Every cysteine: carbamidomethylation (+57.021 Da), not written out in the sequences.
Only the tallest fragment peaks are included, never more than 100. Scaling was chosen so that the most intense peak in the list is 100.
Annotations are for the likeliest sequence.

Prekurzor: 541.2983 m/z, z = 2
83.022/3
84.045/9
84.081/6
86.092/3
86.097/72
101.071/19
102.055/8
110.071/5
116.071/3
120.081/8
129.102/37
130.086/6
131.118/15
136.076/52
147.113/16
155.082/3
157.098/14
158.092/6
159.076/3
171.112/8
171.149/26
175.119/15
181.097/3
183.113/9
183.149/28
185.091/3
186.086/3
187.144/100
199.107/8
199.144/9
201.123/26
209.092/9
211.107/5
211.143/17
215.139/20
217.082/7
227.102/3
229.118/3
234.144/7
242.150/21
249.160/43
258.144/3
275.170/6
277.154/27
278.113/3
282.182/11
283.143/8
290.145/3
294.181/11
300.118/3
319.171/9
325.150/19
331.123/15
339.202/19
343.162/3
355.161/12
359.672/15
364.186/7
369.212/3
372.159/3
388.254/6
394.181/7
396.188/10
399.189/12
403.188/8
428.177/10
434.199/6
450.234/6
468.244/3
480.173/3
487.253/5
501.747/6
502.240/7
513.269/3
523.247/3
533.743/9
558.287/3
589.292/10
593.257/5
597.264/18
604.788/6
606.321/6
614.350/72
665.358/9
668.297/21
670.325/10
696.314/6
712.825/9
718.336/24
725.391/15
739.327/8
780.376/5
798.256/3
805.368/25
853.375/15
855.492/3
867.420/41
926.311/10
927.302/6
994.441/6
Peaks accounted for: 147.113 (y_1), 388.254 (y_3), 614.350 (y_5), 855.492 (y_7), 227.102 (b_2), 468.244 (b_4), 129.102 (y_1-H2O), 130.086 (y_1-NH3), 209.092 (b_2-H2O), 450.234 (b_4-H2O), 805.368 (b_7-NH3), 102.055 (a_1), 199.107 (a_2), 84.045 (imm(E-H2O)), 84.081 (imm(K-NH3)), 86.097 (imm(L/I)), 101.071 (imm(Q))
Top candidate: EPLQPEQIK
Posterior probability: 95%
Molecular formula: C48H80N12O16 | Theoretical neutral mass: 1080.5815 Da | Precursor error: +0.5 ppm | Protein: Probable phosphoketolase (slr0453, P74690) | Protein positions: 56-64 | Organism: Synechocystis sp.

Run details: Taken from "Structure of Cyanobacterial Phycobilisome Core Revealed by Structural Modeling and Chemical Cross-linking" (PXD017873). Sample species: Synechocystis sp. PCC 6803 substr. GT-S. Digestion protease: trypsin. Acquisition was done on Q Exactive HF.